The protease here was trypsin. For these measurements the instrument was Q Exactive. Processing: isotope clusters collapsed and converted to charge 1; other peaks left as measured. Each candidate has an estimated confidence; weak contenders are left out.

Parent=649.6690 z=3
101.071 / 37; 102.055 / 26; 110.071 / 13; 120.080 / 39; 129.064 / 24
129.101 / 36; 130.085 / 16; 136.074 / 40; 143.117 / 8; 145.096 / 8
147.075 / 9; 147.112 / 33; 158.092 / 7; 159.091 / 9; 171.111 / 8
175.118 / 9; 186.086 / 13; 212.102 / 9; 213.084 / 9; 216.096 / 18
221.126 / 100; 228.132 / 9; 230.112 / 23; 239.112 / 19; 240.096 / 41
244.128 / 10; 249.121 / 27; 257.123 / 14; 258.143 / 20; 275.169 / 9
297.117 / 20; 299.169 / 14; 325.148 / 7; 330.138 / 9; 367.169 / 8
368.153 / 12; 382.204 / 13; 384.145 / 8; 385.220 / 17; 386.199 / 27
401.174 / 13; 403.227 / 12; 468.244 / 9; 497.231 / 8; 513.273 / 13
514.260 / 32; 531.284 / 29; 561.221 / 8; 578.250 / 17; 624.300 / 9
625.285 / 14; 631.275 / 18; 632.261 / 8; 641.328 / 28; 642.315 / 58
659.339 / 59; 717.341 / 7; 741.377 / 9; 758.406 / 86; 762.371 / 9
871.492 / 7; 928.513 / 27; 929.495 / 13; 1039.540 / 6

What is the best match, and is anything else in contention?
TFSQNAIEQGLVQQQQK - 99%

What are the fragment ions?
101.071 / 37 immonium Q; 102.055 / 26 immonium E; 110.071 / 13 ?; 120.080 / 39 immonium F; 129.064 / 24 ?
129.101 / 36 y1-H2O+; 130.085 / 16 y1-NH3+; 136.074 / 40 ?; 143.117 / 8 int. GL-CO; 145.096 / 8 ?
147.075 / 9 ?; 147.112 / 33 y1+; 158.092 / 7 int. NA-CO; 159.091 / 9 ?; 171.111 / 8 int. GL
175.118 / 9 ?; 186.086 / 13 int. NA; 212.102 / 9 ?; 213.084 / 9 ?; 216.096 / 18 int. SQ
221.126 / 100 a2+; 228.132 / 9 int. VQ; 230.112 / 23 ?; 239.112 / 19 ?; 240.096 / 41 ?
244.128 / 10 ?; 249.121 / 27 b2+; 257.123 / 14 int. QQ; 258.143 / 20 y2-NH3+; 275.169 / 9 y2+
297.117 / 20 ?; 299.169 / 14 int. NAI; 325.148 / 7 ?; 330.138 / 9 int. SQN; 367.169 / 8 ?
368.153 / 12 ?; 382.204 / 13 ?; 384.145 / 8 ?; 385.220 / 17 ?; 386.199 / 27 y3-NH3+
401.174 / 13 int. SQNA; 403.227 / 12 y3+; 468.244 / 9 ?; 497.231 / 8 ?; 513.273 / 13 y4-H2O+
514.260 / 32 y4-NH3+; 531.284 / 29 y4+; 561.221 / 8 b5-NH3+; 578.250 / 17 b5+; 624.300 / 9 ?
625.285 / 14 ?; 631.275 / 18 b6-H2O+; 632.261 / 8 b6-NH3+; 641.328 / 28 ?; 642.315 / 58 y5-NH3+
659.339 / 59 y5+; 717.341 / 7 ?; 741.377 / 9 y6-NH3+; 758.406 / 86 y6+; 762.371 / 9 b7+
871.492 / 7 y7+; 928.513 / 27 y8+; 929.495 / 13 ?; 1039.540 / 6 y9-NH3+

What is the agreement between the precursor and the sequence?
Computed m/z 649.6692, giving -0.3 ppm error.

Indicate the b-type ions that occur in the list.
b2, b5 and b7.